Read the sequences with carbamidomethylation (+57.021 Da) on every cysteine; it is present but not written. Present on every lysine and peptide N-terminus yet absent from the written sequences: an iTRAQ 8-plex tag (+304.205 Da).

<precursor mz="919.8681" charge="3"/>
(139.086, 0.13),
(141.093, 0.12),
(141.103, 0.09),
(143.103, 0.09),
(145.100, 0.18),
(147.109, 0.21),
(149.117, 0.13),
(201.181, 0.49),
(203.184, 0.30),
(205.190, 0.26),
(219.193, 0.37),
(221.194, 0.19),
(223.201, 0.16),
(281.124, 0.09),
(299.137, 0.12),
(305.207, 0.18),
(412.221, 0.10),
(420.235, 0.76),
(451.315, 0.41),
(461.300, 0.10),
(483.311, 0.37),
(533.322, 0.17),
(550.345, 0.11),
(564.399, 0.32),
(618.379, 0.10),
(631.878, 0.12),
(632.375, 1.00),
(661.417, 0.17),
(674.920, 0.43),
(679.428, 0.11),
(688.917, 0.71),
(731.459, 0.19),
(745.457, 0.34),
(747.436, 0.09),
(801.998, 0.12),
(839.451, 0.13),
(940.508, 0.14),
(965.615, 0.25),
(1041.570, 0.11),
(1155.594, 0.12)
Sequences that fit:
1. DLKPSNLLLNTTCDLK (confidence 50%)
2. DLKPSNLLINTTCDLK (confidence 50%)
Peak annotations (first sequence):
(139.086, 0.13) none,
(141.093, 0.12) none,
(141.103, 0.09) none,
(143.103, 0.09) none,
(145.100, 0.18) none,
(147.109, 0.21) none,
(149.117, 0.13) none,
(201.181, 0.49) none,
(203.184, 0.30) none,
(205.190, 0.26) none,
(219.193, 0.37) none,
(221.194, 0.19) none,
(223.201, 0.16) none,
(281.124, 0.09) none,
(299.137, 0.12) none,
(305.207, 0.18) none,
(412.221, 0.10) none,
(420.235, 0.76) b(1),
(451.315, 0.41) y(1),
(461.300, 0.10) none,
(483.311, 0.37) b(3)(2+),
(533.322, 0.17) b(2),
(550.345, 0.11) none,
(564.399, 0.32) y(2),
(618.379, 0.10) none,
(631.878, 0.12) none,
(632.375, 1.00) b(6)(2+),
(661.417, 0.17) y(3)-18,
(674.920, 0.43) none,
(679.428, 0.11) y(3),
(688.917, 0.71) b(7)(2+),
(731.459, 0.19) none,
(745.457, 0.34) b(8)(2+),
(747.436, 0.09) none,
(801.998, 0.12) b(9)(2+),
(839.451, 0.13) y(4),
(940.508, 0.14) y(5),
(965.615, 0.25) b(3),
(1041.570, 0.11) none,
(1155.594, 0.12) y(7)

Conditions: The origin of the sample is Capra hircus. The study compares ovarian protein abundance between prepubertal and pubertal goats of an indigenous breed to find proteins linked to puberty onset. Left ovaries from three prepubertal and three pubertal goats were labelled with iTRAQ, pooled and analysed together by LC-MS/MS. Recorded for this sample: strain: Anhui white goat; material: ovary; itraq mix: prepubertal and pubertal ovaries. Enzymatic digestion was performed using trypsin. Mass spectrometer: Q Exactive HF.